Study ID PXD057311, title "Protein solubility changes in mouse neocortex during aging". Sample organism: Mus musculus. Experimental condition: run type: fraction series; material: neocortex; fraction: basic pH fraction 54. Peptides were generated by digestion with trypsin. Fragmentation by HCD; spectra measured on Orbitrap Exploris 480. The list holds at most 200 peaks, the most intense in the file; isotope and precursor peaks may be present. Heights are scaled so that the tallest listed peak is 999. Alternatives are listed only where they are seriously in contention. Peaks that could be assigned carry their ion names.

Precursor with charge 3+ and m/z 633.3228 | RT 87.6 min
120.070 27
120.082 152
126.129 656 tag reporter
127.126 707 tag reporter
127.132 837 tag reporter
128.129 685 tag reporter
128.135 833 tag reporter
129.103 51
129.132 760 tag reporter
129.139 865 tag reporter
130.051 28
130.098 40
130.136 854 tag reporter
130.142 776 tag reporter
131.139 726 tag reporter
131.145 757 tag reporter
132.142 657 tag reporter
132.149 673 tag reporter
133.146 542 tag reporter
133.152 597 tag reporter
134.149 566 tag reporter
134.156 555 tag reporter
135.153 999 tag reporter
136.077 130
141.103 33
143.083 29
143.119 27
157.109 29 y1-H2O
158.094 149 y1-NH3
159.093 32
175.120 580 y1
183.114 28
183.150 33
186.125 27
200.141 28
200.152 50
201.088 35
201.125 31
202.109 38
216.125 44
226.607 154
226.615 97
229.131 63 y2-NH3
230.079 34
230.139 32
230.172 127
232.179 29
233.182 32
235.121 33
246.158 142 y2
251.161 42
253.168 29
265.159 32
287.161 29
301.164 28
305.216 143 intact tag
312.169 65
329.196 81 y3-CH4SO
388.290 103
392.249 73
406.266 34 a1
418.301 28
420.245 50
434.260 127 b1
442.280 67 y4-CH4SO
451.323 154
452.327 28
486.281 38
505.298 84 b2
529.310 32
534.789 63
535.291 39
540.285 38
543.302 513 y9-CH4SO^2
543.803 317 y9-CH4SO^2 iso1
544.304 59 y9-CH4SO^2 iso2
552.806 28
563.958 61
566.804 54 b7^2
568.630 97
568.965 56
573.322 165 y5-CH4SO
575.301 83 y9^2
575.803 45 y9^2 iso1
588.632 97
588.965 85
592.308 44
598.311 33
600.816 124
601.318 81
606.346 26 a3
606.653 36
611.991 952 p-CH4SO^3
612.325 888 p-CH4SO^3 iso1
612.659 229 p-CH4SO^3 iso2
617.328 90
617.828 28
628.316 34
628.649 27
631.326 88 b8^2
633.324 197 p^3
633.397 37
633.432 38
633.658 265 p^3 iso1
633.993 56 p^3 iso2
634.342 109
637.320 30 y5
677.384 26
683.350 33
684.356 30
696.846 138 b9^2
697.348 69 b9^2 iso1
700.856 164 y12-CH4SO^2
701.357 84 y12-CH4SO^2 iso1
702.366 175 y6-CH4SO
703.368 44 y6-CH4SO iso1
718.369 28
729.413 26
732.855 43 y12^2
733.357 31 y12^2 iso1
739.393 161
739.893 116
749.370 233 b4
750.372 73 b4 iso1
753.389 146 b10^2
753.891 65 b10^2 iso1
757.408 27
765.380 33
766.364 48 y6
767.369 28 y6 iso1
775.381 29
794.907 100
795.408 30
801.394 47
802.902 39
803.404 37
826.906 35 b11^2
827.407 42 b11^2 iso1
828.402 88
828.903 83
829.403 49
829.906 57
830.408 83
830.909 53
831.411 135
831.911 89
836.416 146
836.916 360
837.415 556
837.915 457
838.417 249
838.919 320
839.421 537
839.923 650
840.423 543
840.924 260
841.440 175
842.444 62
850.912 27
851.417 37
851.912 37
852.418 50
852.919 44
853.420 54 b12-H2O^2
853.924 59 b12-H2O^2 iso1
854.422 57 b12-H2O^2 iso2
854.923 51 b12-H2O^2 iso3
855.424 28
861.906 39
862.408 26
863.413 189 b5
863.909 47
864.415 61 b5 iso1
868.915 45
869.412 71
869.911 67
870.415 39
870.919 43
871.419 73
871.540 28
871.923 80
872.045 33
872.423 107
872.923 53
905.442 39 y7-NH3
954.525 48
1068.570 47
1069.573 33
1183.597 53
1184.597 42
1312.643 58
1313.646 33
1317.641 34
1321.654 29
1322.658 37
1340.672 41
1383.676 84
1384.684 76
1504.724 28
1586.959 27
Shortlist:
* [TMTpro]-EAEDNIREMLM[Oxidation]AR [strong]
PTMs: a TMTpro tag on the N-terminus and oxidation on M11; Formula: C71[13C]7H133N21[15N]2O27S2; Error: +5.7 ppm; Explained intensity: 66%; Protein match: Prefoldin subunit 1 (Pfdn1, Q9CWM4); Taxon: Mus musculus; Stretches of unproven order: E3-D4, I6-R7